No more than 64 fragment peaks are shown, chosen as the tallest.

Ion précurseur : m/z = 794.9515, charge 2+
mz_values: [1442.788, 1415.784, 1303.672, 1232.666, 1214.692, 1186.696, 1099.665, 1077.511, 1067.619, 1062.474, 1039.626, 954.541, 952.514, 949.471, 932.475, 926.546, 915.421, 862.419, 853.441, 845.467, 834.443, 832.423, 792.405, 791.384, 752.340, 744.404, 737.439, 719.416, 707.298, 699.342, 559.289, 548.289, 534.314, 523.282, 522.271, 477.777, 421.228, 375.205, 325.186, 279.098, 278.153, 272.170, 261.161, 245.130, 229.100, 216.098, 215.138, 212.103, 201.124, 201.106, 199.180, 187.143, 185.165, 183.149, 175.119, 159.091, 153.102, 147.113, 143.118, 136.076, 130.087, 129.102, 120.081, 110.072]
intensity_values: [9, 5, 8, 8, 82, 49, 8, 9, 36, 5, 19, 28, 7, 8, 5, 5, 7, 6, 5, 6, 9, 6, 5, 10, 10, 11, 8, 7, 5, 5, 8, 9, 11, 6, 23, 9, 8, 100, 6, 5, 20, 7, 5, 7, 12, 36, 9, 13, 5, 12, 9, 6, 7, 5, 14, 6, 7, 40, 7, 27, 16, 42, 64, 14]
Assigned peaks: 120.08 = imm(F), 129.10 = y(1)-H2O, 130.09 = y(1)-NH3, 136.08 = imm(Y), 147.11 = y(1), 201.11 = int(PM-CO), 229.10 = int(PM), 245.13 = int(FP), 261.16 = int(LF), 278.15 = y(2), 279.10 = b(2), 375.21 = y(3), 421.23 = b(7)²⁺, 477.78 = b(8)²⁺, 522.27 = y(4), 534.31 = b(9)²⁺, 548.29 = b(4), 737.44 = y(12)²⁺, 744.40 = b(6), 926.55 = a(8), 954.54 = b(8), 1039.63 = a(9), 1067.62 = b(9), 1186.70 = a(10), 1214.69 = b(10), 1442.79 = b(12)
Leading candidate: DYLRPVPLLFPMK
Conf.: 0.99
Could also be: none
Modifications: none; Monoisotopic mass: 1587.8847 Da; Precursor mass error: +2.4 ppm; Cleavages seen: 10 of 12; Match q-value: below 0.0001; Organism: Bacillus atrophaeus

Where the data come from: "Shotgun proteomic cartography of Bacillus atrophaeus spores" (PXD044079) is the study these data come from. Taxonomy: Bacillus atrophaeus ATCC 9372. Protease: trypsin. Source instrument: Q Exactive HF.